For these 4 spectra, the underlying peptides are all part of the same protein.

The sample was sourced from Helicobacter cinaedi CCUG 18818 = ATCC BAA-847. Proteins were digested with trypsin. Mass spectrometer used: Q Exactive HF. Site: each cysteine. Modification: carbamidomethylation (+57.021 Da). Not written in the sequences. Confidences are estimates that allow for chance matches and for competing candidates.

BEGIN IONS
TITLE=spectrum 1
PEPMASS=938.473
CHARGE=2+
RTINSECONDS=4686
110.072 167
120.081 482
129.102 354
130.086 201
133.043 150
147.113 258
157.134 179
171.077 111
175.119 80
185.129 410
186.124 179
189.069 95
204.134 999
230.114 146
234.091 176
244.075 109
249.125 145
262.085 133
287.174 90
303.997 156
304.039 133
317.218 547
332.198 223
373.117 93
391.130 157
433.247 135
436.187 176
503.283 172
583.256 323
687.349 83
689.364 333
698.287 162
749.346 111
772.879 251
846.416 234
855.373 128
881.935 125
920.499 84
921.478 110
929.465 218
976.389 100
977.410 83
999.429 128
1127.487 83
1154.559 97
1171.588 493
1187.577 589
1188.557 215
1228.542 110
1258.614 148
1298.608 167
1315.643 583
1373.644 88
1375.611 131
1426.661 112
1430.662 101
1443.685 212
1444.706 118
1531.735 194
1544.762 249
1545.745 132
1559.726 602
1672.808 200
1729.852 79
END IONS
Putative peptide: IAFTQGSPNRDWGEIGK
Estimated confidence: 99%
Labelled peaks:
ion	m/z
y1+	147.113
y2+	204.134
y3+	317.218
y5+	503.283
y6+	689.364
y10+	1171.588
y11+	1258.614
y12+	1315.643
y13+	1443.685
y14+	1544.762
y14++	772.879
y15++	846.416
y16++	881.935
b2+	185.129
b3+	332.198
b4+	433.247
b11+	1187.577
b12+	1373.644
b13+	1430.662
b14+	1559.726
b15+	1672.808
b16+	1729.852
y1-H2O+	129.102
y1-NH3+	130.086
y2-H2O+	186.124
y10-NH3+	1154.559
y12-NH3+	1298.608
y13-NH3+	1426.661
b7-H2O+	687.349
a2+	157.134
a14+	1531.735
precursor-H2O++	929.465
TQ internal	230.114
FT internal	249.125
immonium F	120.081

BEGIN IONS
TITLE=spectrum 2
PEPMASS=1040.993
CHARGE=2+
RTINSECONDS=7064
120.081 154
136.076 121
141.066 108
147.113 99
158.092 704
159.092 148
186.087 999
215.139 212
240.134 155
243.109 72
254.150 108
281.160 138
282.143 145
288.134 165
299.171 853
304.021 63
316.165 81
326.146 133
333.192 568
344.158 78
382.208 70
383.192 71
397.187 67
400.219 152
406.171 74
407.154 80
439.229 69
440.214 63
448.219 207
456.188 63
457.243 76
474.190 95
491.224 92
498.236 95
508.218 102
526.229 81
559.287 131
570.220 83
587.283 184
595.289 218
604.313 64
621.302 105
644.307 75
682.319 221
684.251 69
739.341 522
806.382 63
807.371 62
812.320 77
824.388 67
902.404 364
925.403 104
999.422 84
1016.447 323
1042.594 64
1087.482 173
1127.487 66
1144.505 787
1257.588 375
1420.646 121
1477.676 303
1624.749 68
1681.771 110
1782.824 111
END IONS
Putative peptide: NAITGFGYLGANYGSFDWK
Estimated confidence: 99%
Labelled peaks:
ion	m/z
y1+	147.113
y2+	333.192
y3+	448.219
y4+	595.289
y5+	682.319
y6+	739.341
y7+	902.404
y8+	1016.447
y9+	1087.482
y10+	1144.505
y11+	1257.588
y12+	1420.646
y13+	1477.676
y14+	1624.749
y15+	1681.771
y16+	1782.824
b2+	186.087
b3+	299.171
b4+	400.219
b5+	457.243
b6+	604.313
b8+	824.388
y2-NH3+	316.165
y8-NH3+	999.422
y10-NH3+	1127.487
b3-H2O+	281.160
b3-NH3+	282.143
b4-H2O+	382.208
b4-NH3+	383.192
b5-H2O+	439.229
b5-NH3+	440.214
b6-NH3+	587.283
b7-NH3+	644.307
b8-H2O+	806.382
b8-NH3+	807.371
a2+	158.092
IT internal	215.139
GAN internal	243.109
GANY internal	406.171
GSFD internal	407.154
immonium F	120.081
immonium Y	136.076
immonium W	159.092

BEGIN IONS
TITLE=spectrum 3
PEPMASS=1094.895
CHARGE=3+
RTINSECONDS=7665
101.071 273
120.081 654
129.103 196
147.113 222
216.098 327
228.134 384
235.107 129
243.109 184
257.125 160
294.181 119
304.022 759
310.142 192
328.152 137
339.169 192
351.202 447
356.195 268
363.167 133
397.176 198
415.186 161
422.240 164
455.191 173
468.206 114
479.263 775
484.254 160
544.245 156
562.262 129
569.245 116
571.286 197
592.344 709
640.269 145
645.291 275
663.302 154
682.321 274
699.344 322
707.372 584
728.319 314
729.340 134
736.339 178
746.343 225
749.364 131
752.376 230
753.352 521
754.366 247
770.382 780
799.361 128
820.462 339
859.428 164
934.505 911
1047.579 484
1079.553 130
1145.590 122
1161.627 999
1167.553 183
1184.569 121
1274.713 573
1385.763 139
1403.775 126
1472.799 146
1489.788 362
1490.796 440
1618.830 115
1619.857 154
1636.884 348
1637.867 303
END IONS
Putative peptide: LNQQSGAAPTESFTTIFSQLNLNLDLGAGFK
Estimated confidence: 99%
Labelled peaks:
ion	m/z
y1+	147.113
y2+	294.181
y3+	351.202
y4+	422.240
y5+	479.263
y6+	592.344
y7+	707.372
y8+	820.462
y9+	934.505
y10+	1047.579
y11+	1161.627
y12+	1274.713
y14+	1489.788
y15+	1636.884
b2+	228.134
b3+	356.195
b4+	484.254
b5+	571.286
b7+	699.344
b8+	770.382
b12+	1184.569
y1-H2O+	129.103
y13-NH3+	1385.763
y14-NH3+	1472.799
y15-NH3+	1619.857
b3-NH3+	339.169
b7-NH3+	682.321
b8-H2O+	752.376
b8-NH3+	753.352
QS internal	216.098
SF internal	235.107
NQ internal	243.109
QQ internal	257.125
PTE-H2O internal	310.142
PTE internal	328.152
FSQ internal	363.167
PTES internal	415.186
PTESFT internal	663.302
immonium Q	101.071
immonium F	120.081
y14+ 13C	1490.796

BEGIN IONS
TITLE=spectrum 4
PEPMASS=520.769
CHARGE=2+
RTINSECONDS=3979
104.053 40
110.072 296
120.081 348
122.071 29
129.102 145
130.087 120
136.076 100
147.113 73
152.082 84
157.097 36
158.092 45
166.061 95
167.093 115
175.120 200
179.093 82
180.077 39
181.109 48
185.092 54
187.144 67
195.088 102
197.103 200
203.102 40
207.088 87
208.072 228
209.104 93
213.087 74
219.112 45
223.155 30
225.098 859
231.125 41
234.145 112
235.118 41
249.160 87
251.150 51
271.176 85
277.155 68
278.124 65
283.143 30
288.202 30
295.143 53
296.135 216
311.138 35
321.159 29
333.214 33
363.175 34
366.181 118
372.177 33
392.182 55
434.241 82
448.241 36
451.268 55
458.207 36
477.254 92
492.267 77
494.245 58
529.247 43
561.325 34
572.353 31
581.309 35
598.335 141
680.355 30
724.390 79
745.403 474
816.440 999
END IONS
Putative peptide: SHAFFYIR
Estimated confidence: 99%
Labelled peaks:
ion	m/z
y1+	175.120
y2+	288.202
y3+	451.268
y4+	598.335
y5+	745.403
y6+	816.440
y7++	477.254
b2+	225.098
b3+	296.135
y1-NH3+	158.092
y2-NH3+	271.176
y3-NH3+	434.241
y4-NH3+	581.309
b2-H2O+	207.088
b3-H2O+	278.124
a2+	197.103
HA-CO internal	181.109
HA internal	209.104
AF internal	219.112
YI-CO internal	249.160
YI internal	277.155
FY-CO internal	283.143
FF internal	295.143
FY internal	311.138
AFF internal	366.181
FFY internal	458.207
AFFY internal	529.247
immonium H	110.072
immonium F	120.081
immonium Y	136.076
Probably mixed in: TTIYIDVSK, 2+, precursor 520.29. Ions: y1+ 147.113, b2+ 203.102, y2+ 234.145, y3+ 333.214, y4+ 448.241, y5+ 561.325, y6+ 724.390

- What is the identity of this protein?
  Outer membrane protein (HCBAA847_1840, A0AAI8QHQ9).

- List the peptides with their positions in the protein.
  LNQQSGAAPTESFTTIFSQLNLNLDLGAGFK (42-72), IAFTQGSPNRDWGEIGK (265-281), NAITGFGYLGANYGSFDWK (344-362), SHAFFYIR (435-442).

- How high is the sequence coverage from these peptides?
  covered=75; length=445 residues; coverage=17%